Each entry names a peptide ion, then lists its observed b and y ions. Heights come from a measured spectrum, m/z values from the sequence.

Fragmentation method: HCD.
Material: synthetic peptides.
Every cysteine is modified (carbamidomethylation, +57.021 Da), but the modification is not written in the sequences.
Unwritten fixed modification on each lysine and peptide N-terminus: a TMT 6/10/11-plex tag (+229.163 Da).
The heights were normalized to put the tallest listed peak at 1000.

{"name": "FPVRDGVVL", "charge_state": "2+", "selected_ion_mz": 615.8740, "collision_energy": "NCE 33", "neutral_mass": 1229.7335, "ions": [[231.170,250,"y2"],[377.239,1000,"b1"],[422.748,500,"b5^2"],[500.793,250,"b7^2"],[550.327,750,"b8^2"],[854.509,750,"y8"]]}

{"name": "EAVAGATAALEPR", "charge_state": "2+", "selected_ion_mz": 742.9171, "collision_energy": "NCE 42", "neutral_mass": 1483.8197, "ions": [[175.119,300,"y1"],[272.172,1000,"y2"],[359.213,410,"b1"],[401.214,20,"y3"],[430.250,420,"b2"],[514.298,30,"y4"],[529.318,290,"b3"],[585.336,30,"y5"],[600.355,170,"b4"],[656.373,50,"y6"],[657.377,210,"b5"],[728.414,180,"b6"],[757.420,20,"y7"],[828.457,30,"y8"],[829.462,130,"b7"],[885.479,60,"y9"],[900.499,100,"b8"],[956.516,100,"y10"],[971.536,120,"b9"],[1055.584,50,"y11"],[1084.620,20,"b10"],[1126.621,80,"y12"],[1213.663,10,"b11"]]}

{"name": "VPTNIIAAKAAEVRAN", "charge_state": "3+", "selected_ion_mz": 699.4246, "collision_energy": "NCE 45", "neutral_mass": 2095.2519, "ions": [[133.061,40,"y1"],[329.239,1000,"b1"],[330.177,20,"y6^2"],[360.199,70,"y3"],[459.267,520,"y4"],[527.339,110,"b3"],[544.325,20,"y8^2"],[579.843,50,"y9^2"],[588.310,50,"y5"],[615.362,70,"y10^2"],[641.382,530,"b4"],[659.347,60,"y6"],[671.904,60,"y11^2"],[683.945,30,"b9^2"],[728.446,40,"y12^2"],[730.384,140,"y7"],[754.466,170,"b5"],[785.467,50,"y13^2"],[835.991,40,"y14^2"],[867.550,50,"b6"],[884.518,120,"y15^2"],[1087.642,40,"y8"],[1158.679,70,"y9"],[1229.716,140,"y10"],[1342.800,80,"y11"]]}

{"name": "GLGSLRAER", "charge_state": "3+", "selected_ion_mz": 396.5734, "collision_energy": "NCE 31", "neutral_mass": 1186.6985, "ions": [[175.119,1000,"y1"],[266.154,30,"y4^2"],[287.192,150,"b1"],[304.162,70,"y2"],[322.696,60,"y5^2"],[366.212,20,"y6^2"],[375.199,470,"y3"],[394.722,80,"y7^2"],[400.276,170,"b2"],[407.261,230,"b6^2"],[442.779,70,"b7^2"],[451.264,90,"y8^2"],[457.297,420,"b3"],[507.301,810,"b8^2"],[531.300,30,"y4"],[544.329,670,"b4"],[657.413,100,"b5"],[731.416,10,"y6"],[788.437,20,"y7"]]}

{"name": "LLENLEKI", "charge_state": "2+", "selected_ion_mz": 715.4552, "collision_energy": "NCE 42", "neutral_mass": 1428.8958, "ions": [[343.254,1000,"b1"],[456.338,406,"b2"],[489.360,188,"y2"],[585.381,188,"b3"],[618.402,125,"y3"],[649.908,31,"b7^2"],[699.424,188,"b4"],[731.486,62,"y4"],[812.508,125,"b5"],[845.529,62,"y5"],[941.551,94,"b6"],[974.572,94,"y6"],[1087.656,62,"y7"]]}

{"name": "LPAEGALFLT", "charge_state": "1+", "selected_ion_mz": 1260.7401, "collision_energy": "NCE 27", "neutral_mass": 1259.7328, "ions": [[343.254,460,"b1"],[440.307,30,"b2"],[511.344,110,"b3"],[640.387,400,"b4"],[697.408,130,"b5"],[750.403,10,"y7"],[768.445,490,"b6"],[881.529,800,"b7"],[918.493,660,"y9"],[1028.598,910,"b8"],[1141.682,1000,"b9"]]}

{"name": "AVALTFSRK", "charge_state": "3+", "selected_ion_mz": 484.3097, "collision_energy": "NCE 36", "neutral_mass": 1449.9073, "ions": [[266.692,30,"y2^2"],[301.207,330,"b1"],[310.208,100,"y3^2"],[376.276,620,"y1"],[383.742,70,"y4^2"],[400.276,380,"b2"],[434.266,40,"y5^2"],[471.313,1000,"b3"],[490.808,80,"y6^2"],[526.327,250,"y7^2"],[538.327,210,"b8^2"],[575.861,460,"y8^2"],[584.397,790,"b4"],[619.409,50,"y3"],[685.445,540,"b5"],[766.477,40,"y4"],[832.513,80,"b6"],[867.525,140,"y5"],[919.545,70,"b7"],[980.609,80,"y6"],[1051.646,130,"y7"],[1150.715,40,"y8"]]}

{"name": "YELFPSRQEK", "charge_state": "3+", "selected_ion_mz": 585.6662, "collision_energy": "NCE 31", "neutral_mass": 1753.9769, "ions": [[376.276,250,"y1"],[505.318,250,"y2"],[522.276,500,"b2"],[561.811,500,"b7^2"],[617.361,750,"y8^2"],[633.377,500,"y3"],[635.360,500,"b3"],[681.883,500,"y9^2"],[782.429,1000,"b4"]]}